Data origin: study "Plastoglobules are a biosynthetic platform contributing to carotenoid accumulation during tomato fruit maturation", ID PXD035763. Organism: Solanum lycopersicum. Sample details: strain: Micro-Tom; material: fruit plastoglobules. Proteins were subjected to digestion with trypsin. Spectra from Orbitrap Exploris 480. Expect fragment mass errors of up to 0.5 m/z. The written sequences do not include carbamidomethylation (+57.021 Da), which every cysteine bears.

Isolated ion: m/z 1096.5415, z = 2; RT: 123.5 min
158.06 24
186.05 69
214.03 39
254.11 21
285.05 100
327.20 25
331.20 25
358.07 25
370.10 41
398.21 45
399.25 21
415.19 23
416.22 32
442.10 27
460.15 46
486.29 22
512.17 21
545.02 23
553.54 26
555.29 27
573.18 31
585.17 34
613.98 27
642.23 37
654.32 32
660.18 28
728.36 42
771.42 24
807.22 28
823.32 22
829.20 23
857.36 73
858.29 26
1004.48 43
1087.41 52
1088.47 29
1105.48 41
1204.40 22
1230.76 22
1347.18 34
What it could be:
#1 VANIESGGEFTVSGADEIVNAL (highly likely, 90%)
Modifications: none; Elemental formula: C94H150N24O36; Calculated monoisotopic mass: 2191.0645 Da; Precursor error: +1.8 ppm; Matched intensity: 32%; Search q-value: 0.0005; From protein: Glutaredoxin-dependent peroxiredoxin (TPx1, Q7Y240); Residues: 141-162; Precursor neutral mass: 2191.068 Da
Peak annotations: 285.05 [b3]; 398.21 [b4]; 416.22 [y4]; 654.32 [b7-NH3]; 728.36 [b8]; 857.36 [b9]; 858.29 [b9+i]; 1004.48 [b10]; 1105.48 [b11]